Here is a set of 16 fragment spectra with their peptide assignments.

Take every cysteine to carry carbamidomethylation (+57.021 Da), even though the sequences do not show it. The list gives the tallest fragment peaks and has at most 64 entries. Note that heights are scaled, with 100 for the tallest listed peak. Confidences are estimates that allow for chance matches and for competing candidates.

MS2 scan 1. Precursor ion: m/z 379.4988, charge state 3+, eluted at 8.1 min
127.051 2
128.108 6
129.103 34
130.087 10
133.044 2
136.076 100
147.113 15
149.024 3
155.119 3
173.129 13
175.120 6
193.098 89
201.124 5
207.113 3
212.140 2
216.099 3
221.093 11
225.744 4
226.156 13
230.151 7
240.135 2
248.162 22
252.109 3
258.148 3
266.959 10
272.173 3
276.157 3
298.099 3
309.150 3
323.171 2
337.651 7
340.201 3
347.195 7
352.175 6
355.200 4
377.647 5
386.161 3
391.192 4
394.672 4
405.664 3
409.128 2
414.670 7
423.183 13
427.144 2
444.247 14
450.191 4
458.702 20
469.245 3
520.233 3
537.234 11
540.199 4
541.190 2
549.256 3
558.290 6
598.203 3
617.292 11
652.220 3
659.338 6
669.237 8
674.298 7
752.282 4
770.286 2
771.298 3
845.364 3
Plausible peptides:
1. GYAGNHCETK | 0.99
Ion assignments: imm. Y = 136.076, a2 = 193.098, y1-H2O = 129.103, y2 = 248.162, y8²⁺ = 458.702, y1 = 147.113, y7²⁺ = 423.183, y4 = 537.234, b2 = 221.093, y1-NH3 = 130.087, y5 = 674.298, y5²⁺ = 337.651, y7-NH3²⁺ = 414.670, y2-H2O = 230.151, y6²⁺ = 394.672, y8-NH3²⁺ = 450.191, int. HC = 298.099, y6-NH3²⁺ = 386.161, int. NH = 252.109, y7 = 845.364, int. HCE = 427.144, imm. C(cam) = 133.044, int. HCE-H2O = 409.128

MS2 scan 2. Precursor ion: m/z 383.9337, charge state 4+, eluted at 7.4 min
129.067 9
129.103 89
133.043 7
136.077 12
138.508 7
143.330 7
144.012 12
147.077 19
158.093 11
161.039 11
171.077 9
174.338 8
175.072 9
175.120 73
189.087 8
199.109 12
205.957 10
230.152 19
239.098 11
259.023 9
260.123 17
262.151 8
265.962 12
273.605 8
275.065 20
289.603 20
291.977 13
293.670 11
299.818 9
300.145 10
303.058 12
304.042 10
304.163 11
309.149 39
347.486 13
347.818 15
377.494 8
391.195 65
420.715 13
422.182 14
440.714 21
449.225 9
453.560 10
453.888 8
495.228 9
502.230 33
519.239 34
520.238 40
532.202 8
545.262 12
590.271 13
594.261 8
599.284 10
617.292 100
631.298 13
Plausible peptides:
1. SSPGNKDKEAPCSR | 0.99
Ion assignments: y1 = 175.120, y4 = 519.239, a2 = 147.077, y4²⁺ = 260.123, y3 = 422.182, y11²⁺ = 631.298, y5 = 590.271, y1-NH3 = 158.093, y12³⁺ = 453.560, b2 = 175.072, y2 = 262.151, imm. C(cam) = 133.043

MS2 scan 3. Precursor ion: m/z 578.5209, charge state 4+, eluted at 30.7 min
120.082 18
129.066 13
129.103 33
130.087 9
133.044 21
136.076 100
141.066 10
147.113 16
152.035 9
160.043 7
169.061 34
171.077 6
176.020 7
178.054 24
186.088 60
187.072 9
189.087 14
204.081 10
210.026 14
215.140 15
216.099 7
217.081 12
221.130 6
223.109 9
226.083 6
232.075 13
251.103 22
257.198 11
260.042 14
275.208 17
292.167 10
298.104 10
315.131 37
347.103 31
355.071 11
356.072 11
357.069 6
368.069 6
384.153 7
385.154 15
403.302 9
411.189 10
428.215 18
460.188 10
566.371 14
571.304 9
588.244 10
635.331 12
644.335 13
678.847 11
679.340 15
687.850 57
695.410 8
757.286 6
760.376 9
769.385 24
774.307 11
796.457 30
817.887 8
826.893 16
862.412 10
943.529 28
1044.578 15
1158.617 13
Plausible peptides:
1. GQELCADYSENTFTEYKKK | 0.99
Ion assignments: imm. Y = 136.076, b2 = 186.088, y11²⁺ = 687.850, b3 = 315.131, b2-NH3 = 169.061, y1-H2O = 129.103, int. CAD = 347.103, y6 = 796.457, y7 = 943.529, y12²⁺ = 769.385, int. YS = 251.103, imm. C(cam) = 133.044, b4 = 428.215, imm. F = 120.082, y2 = 275.208, y13²⁺ = 826.893, y1 = 147.113, y11-NH3²⁺ = 679.340, y8 = 1044.578, int. SE-CO = 189.087, y4 = 566.371, y9 = 1158.617, y10²⁺ = 644.335, int. CA = 232.075, y10-H2O²⁺ = 635.331, int. SE = 217.081, b7 = 774.307, y2-H2O = 257.198, y11-H2O²⁺ = 678.847, b4-NH3 = 411.189, b3-NH3 = 298.104, y14²⁺ = 862.412, int. YK = 292.167, int. CA-CO = 204.081, b5 = 588.244, int. LCAD = 460.188, y9-NH3²⁺ = 571.304, y1-NH3 = 130.087, y12-H2O²⁺ = 760.376, int. AD = 187.072, int. YS-CO = 223.109, y3 = 403.302, y13-H2O²⁺ = 817.887, y5 = 695.410, int. NT = 216.099, b7-NH3 = 757.286

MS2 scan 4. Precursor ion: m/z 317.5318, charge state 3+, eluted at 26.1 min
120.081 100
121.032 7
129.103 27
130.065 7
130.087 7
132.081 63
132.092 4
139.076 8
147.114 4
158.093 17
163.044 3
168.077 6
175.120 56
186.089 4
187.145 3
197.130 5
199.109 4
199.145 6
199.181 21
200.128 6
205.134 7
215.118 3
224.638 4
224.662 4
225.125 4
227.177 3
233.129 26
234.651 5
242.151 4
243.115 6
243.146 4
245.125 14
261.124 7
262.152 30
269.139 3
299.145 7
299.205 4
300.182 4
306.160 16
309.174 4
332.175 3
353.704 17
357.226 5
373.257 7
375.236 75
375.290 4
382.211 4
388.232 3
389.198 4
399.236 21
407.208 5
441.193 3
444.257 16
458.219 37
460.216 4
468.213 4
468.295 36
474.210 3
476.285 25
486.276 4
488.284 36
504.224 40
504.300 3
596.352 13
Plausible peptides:
1. AGLLQPPVR | 0.90
Ion assignments: y1 = 175.120, y4 = 468.295, y1-NH3 = 158.093, y5 = 596.352, y4²⁺ = 234.651, b3 = 242.151

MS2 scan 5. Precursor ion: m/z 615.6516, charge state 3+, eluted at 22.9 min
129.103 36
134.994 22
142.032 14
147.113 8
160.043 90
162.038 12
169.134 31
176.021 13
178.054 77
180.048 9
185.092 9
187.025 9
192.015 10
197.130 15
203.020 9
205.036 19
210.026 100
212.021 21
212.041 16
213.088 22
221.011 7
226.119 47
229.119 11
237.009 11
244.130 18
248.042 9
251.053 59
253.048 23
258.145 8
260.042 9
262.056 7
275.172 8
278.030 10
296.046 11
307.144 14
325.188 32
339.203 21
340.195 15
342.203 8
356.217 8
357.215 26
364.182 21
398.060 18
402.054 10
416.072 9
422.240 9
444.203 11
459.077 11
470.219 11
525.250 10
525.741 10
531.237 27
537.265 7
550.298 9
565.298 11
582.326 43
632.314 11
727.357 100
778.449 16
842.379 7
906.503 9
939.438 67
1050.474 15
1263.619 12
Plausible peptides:
1. DKLPQPVQPDPVSHCK | 0.99
Ion assignments: y6 = 727.357, y8 = 939.438, b2-H2O = 226.119, b5 = 582.326, y1-H2O = 129.103, int. QPV = 325.188, y4 = 531.237, b3 = 357.215, y6²⁺ = 364.182, b3-H2O = 339.203, b2 = 244.130, b7 = 778.449, b6²⁺ = 340.195, y9-NH3 = 1050.474, y2 = 307.144, y11 = 1263.619, b5-NH3 = 565.298, y3 = 444.203, y8²⁺ = 470.219, y11²⁺ = 632.314, y9-H2O²⁺ = 525.250, y9-NH3²⁺ = 525.741, b8 = 906.503, int. PQPVQ = 550.298, int. PQPV = 422.240, y1 = 147.113, y7 = 842.379, int. PVQPD = 537.265

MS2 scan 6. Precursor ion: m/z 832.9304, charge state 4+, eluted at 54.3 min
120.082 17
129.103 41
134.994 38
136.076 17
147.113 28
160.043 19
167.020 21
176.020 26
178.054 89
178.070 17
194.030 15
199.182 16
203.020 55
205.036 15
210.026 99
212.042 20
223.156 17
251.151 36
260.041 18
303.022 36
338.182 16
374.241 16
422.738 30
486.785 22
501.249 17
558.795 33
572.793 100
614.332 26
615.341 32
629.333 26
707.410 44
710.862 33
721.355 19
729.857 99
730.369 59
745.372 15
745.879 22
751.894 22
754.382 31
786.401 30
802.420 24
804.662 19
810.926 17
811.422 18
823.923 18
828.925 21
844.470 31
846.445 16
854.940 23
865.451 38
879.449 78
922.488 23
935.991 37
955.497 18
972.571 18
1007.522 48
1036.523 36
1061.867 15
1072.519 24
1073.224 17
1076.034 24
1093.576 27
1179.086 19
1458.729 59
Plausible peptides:
1. LPDERGPLEHLYSLHIPNCDKHGLYNLK | 0.99
Ion assignments: b10²⁺ = 572.793, y12²⁺ = 729.857, b15²⁺ = 879.449, y12 = 1458.729, b9 = 1007.522, y6 = 707.410, y1-H2O = 129.103, b16²⁺ = 935.991, int. HL = 251.151, y17²⁺ = 1036.523, b12²⁺ = 710.862, y7 = 844.470, b13²⁺ = 754.382, y7²⁺ = 422.738, y13²⁺ = 786.401, y1 = 147.113, b11²⁺ = 629.333, b14-NH3²⁺ = 802.420, y14²⁺ = 854.940, b13-NH3²⁺ = 745.879, y8²⁺ = 486.785, y12-NH3²⁺ = 721.355, b20²⁺ = 1179.086, y27⁴⁺ = 804.662, b14²⁺ isotope = 811.422, y8 = 972.571, imm. Y = 136.076, b14²⁺ = 810.926, int. HL-CO = 223.156, int. HLYS = 501.249, y3 = 374.241, int. SLH = 338.182, b13-H2O²⁺ = 745.372

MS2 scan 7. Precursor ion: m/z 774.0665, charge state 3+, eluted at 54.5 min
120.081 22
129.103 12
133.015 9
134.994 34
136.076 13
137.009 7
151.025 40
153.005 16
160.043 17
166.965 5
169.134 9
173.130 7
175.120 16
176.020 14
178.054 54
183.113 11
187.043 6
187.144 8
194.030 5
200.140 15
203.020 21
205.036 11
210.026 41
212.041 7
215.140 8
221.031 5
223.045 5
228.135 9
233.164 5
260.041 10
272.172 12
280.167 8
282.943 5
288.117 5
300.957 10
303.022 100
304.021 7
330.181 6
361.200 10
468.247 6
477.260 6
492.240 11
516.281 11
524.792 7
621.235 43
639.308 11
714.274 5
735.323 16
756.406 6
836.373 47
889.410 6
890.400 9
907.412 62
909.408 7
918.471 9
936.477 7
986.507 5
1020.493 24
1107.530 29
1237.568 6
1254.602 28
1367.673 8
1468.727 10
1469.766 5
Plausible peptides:
1. QVEGKNPVTIFSLATNEMWR | 0.99
Ion assignments: y7 = 907.412, y6 = 836.373, y9 = 1107.530, y10 = 1254.602, y8 = 1020.493, imm. F = 120.081, y1 = 175.120, y5 = 735.323, a2 = 200.140, y3 = 492.240, b6-NH3 = 639.308, y2 = 361.200, y12 = 1468.727, b2 = 228.135, y11 = 1367.673, b9-NH3 = 936.477, b10-H2O²⁺ = 524.792, y10-NH3 = 1237.568, b9-H2O²⁺ = 468.247, y7-H2O = 889.410, b9²⁺ = 477.260

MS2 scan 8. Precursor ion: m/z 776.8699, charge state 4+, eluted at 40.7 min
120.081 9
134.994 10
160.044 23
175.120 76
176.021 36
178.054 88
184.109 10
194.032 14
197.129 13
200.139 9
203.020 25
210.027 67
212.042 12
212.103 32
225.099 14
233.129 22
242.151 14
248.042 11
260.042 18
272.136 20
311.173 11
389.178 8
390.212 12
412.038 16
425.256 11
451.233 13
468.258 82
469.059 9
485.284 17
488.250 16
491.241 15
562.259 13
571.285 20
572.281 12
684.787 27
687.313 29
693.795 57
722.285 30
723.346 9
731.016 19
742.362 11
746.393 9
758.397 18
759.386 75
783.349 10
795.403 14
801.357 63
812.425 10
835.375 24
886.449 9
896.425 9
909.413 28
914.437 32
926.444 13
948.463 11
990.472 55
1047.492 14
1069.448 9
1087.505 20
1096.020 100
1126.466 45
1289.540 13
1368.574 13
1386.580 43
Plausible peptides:
1. HSTVFDNLPNPEDRKNYELLCGDNTR | 0.99
Ion assignments: y18²⁺ = 1096.020, y1 = 175.120, b7 = 801.357, y16²⁺ = 990.472, b8 = 914.437, y6 = 722.285, b6 = 687.313, y7 = 835.375, y18-NH3²⁺ = 1087.505, y18³⁺ = 731.016, b2 = 225.099, y17²⁺ = 1047.492, y5 = 562.259, b5 = 572.281, y3 = 390.212, y8 = 948.463, b7-H2O = 783.349, a8 = 886.449, b8-H2O = 896.425, imm. F = 120.081

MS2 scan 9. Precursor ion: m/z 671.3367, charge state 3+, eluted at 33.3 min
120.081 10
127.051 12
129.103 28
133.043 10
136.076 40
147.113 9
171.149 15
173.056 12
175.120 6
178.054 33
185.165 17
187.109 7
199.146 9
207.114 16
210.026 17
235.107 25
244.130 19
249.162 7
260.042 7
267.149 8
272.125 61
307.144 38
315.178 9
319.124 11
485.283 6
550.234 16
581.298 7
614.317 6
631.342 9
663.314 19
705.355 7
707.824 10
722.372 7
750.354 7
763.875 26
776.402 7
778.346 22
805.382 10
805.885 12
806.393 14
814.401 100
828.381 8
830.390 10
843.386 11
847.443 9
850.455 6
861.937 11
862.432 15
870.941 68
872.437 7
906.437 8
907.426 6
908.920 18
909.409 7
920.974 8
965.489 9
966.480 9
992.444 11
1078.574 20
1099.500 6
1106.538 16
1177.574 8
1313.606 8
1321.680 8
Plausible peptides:
1. GDVLTGRPFYKDINECK | 0.99
Ion assignments: y13²⁺ = 814.401, y14²⁺ = 870.941, b3 = 272.125, imm. Y = 136.076, y2 = 307.144, y1-H2O = 129.103, y12²⁺ = 763.875, y6 = 778.346, y5 = 663.314, a3 = 244.130, y4 = 550.234, y14-NH3²⁺ = 862.432, y13-NH3²⁺ isotope = 806.393, b2 = 173.056, y13-NH3²⁺ = 805.885, y14-H2O²⁺ = 861.937, imm. F = 120.081, imm. C(cam) = 133.043, y1 = 147.113, int. TGR = 315.178, y7 = 906.437

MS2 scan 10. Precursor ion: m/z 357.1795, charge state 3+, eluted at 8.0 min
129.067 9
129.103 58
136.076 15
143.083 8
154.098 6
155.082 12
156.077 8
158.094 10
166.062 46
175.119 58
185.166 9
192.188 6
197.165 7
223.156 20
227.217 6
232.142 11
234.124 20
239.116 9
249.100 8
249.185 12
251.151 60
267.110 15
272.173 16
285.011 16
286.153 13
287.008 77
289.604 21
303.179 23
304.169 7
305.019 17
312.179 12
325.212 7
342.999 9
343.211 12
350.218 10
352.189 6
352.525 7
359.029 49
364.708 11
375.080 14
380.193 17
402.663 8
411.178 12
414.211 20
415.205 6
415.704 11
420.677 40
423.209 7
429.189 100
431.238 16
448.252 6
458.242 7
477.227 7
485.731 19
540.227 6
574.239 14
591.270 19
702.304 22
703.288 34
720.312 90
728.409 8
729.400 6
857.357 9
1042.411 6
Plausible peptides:
1. VIHECQQR | 0.99
Ion assignments: y6²⁺ = 429.189, y5 = 720.312, int. IH = 251.151, y1 = 175.119, y6-NH3²⁺ = 420.677, y5-NH3 = 703.288, y2 = 303.179, y5-H2O = 702.304, y3-NH3 = 414.211, int. IH-CO = 223.156, y4 = 591.270, y7²⁺ = 485.731, int. IHE = 380.193, y3 = 431.238, int. HE = 267.110, y4-NH3 = 574.239, y2-NH3 = 286.153, y1-NH3 = 158.094, b3 = 350.218, int. HE-CO = 239.116, a2 = 185.166, int. HE-H2O = 249.100, int. IHEC = 540.227

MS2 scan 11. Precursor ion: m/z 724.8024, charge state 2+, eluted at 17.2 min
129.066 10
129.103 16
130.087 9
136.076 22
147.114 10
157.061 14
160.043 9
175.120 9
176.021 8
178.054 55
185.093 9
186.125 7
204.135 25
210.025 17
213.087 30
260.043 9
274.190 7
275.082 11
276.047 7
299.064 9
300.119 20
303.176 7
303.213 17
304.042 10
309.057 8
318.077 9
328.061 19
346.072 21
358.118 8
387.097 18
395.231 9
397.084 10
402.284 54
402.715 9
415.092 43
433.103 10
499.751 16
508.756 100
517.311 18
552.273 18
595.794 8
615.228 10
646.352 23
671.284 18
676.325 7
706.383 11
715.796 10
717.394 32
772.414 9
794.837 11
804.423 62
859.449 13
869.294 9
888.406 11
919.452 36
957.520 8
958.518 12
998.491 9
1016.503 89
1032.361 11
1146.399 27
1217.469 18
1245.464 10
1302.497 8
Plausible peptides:
1. RMCCCTYNVGK | 0.90
Ion assignments: b8 = 1146.399, y2 = 204.135, imm. Y = 136.076, a9 = 1217.469, y1-H2O = 129.103, b7 = 1032.361, b9 = 1245.464, precursor-H2O²⁺ = 715.796, y1 = 147.114, y1-NH3 = 130.087, b6 = 869.294, b10 = 1302.497, y2-H2O = 186.125

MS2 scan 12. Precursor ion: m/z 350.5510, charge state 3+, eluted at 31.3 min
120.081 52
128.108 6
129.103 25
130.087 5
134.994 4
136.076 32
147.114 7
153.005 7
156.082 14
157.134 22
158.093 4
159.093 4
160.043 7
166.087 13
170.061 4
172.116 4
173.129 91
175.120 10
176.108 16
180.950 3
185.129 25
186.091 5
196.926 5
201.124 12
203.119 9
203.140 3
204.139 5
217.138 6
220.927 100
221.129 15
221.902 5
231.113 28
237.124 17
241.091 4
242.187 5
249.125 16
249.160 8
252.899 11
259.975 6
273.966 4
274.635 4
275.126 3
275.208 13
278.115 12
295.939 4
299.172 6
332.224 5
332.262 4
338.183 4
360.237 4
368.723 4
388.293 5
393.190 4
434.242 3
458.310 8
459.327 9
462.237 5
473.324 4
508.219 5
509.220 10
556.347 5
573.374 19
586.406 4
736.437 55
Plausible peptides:
1. LSIYNALKK | 0.99
Ion assignments: a2 = 173.129, y6 = 736.437, imm. Y = 136.076, y1-H2O = 129.103, y5 = 573.374, y2 = 275.208, b2 = 201.124, y4 = 459.327, y1 = 147.114, int. NAL = 299.172, y1-NH3 = 130.087, y5-NH3 = 556.347, y3 = 388.293, int. IYNA = 462.237, y6²⁺ = 368.723

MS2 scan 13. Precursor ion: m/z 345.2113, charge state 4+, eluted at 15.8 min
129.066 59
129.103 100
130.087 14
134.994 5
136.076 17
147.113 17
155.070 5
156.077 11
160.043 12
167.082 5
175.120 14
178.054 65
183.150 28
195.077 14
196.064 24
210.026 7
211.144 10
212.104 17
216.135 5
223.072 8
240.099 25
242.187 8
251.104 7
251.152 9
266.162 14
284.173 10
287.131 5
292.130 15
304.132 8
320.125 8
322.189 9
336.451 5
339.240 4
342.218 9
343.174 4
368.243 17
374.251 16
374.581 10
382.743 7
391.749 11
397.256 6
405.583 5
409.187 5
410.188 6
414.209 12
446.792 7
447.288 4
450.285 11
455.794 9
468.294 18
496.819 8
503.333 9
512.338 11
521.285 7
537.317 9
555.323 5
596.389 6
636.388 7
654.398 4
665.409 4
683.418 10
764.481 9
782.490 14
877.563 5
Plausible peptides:
1. EQPLKVSKALHK | 0.99
Ion assignments: y1-H2O = 129.103, b2-H2O = 240.099, y4 = 468.294, y1 = 147.113, y10³⁺ = 374.251, y7 = 782.490, y2-H2O = 266.162, y1-NH3 = 130.087, y9²⁺ = 512.338, y7²⁺ = 391.749, y4-H2O = 450.285, y2 = 284.173, y6 = 683.418, y6²⁺ = 342.218, y7-H2O = 764.481, y8²⁺ = 455.794, int. ALH = 322.189, y9-H2O²⁺ = 503.333, y8-H2O²⁺ = 446.792, y7-H2O²⁺ = 382.743, y3 = 397.256, y5 = 596.389, y6-H2O = 665.409, y8-NH3²⁺ = 447.288, int. PLK = 339.240

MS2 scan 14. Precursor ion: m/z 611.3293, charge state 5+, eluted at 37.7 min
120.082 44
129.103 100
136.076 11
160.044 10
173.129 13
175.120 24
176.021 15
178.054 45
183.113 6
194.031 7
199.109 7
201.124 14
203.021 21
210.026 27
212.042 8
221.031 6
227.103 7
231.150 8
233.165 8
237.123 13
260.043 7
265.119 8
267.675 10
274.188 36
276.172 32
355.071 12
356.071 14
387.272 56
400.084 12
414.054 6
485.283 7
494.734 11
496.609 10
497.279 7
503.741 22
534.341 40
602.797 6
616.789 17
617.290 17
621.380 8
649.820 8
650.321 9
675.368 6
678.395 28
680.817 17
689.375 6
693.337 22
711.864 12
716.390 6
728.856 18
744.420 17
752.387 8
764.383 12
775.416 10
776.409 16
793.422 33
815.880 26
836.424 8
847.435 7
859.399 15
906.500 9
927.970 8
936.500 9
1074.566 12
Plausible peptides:
1. FKPTLSQQQKYPEKQDTVIDGSFIVR | 0.90
Ion assignments: y3 = 387.272, imm. F = 120.082, y4 = 534.341, y2 = 274.188, y7 = 793.422, b2 = 276.172, y6 = 678.395, y1 = 175.120, imm. Y = 136.076, y4²⁺ = 267.675, y7-H2O = 775.416, y8 = 906.500, b11²⁺ = 675.368

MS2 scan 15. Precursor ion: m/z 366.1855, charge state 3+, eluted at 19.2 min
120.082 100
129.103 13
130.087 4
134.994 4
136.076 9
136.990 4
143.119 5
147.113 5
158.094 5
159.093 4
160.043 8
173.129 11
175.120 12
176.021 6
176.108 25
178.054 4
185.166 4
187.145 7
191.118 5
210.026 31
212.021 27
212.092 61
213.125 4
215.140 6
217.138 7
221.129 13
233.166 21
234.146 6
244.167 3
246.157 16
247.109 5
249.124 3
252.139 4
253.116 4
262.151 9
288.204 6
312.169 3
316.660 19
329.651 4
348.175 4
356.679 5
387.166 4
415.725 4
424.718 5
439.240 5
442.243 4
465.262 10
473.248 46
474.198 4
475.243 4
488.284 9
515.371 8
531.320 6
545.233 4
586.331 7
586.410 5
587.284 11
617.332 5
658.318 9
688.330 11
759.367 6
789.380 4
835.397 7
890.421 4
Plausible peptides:
1. FTISRDDSR | 0.90
Ion assignments: imm. F = 120.082, a2 = 221.129, y1 = 175.120, y2 = 262.151, b7 = 835.397, y1-NH3 = 158.094, y7²⁺ = 424.718, y8²⁺ = 475.243, int. RDD = 387.166, y4-H2O = 474.198, b2 = 249.124

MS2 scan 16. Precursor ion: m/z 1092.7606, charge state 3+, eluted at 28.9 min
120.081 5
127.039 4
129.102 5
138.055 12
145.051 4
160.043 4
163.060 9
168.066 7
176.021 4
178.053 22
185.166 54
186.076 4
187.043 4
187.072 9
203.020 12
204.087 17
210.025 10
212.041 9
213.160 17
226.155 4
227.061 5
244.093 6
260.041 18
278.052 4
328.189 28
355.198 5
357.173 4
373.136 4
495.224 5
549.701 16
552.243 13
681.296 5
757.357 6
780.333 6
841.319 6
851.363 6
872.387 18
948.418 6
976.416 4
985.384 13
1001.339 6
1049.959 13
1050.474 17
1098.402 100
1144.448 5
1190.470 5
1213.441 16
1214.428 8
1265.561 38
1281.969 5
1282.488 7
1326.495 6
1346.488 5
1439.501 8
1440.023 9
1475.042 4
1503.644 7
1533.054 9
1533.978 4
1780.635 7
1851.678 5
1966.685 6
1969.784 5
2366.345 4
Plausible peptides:
1. LVDAGEECDCGTPKECELDPCCEGSTCK | 0.99
Ion assignments: y9 = 1098.402, a2 = 185.166, b3 = 328.189, b2 = 213.160, y10 = 1213.441, y9²⁺ = 549.701, y16²⁺ = 985.384, y5 = 552.243, int. DA = 187.072, y24²⁺ = 1439.501, int. PKECEL = 757.357, y8 = 1001.339, y7 = 841.319, int. DAG = 244.093, y11 = 1326.495, y16 = 1969.784, y21²⁺ = 1281.969, y6 = 681.296, y22²⁺ = 1346.488, y4 = 495.224, y1-H2O = 129.102, y19²⁺ = 1144.448, int. PKE = 355.198, y25²⁺ = 1475.042, int. DAGE = 373.136, int. PK = 226.155

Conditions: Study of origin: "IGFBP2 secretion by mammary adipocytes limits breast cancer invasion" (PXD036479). The biological material was derived from Homo sapiens. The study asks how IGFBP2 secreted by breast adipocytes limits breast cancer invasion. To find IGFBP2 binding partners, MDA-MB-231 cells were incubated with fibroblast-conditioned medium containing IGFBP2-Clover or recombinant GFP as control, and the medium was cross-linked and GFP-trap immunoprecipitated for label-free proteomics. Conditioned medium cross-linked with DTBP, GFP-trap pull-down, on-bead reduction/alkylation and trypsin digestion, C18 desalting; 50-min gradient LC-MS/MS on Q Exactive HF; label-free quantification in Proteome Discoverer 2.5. Recorded for this sample: material: conditioned medium; extract: GFP-trap immunoprecipitation after DTBP cross-linking. Protease: trypsin. Data were collected with HCD fragmentation on Q Exactive HF.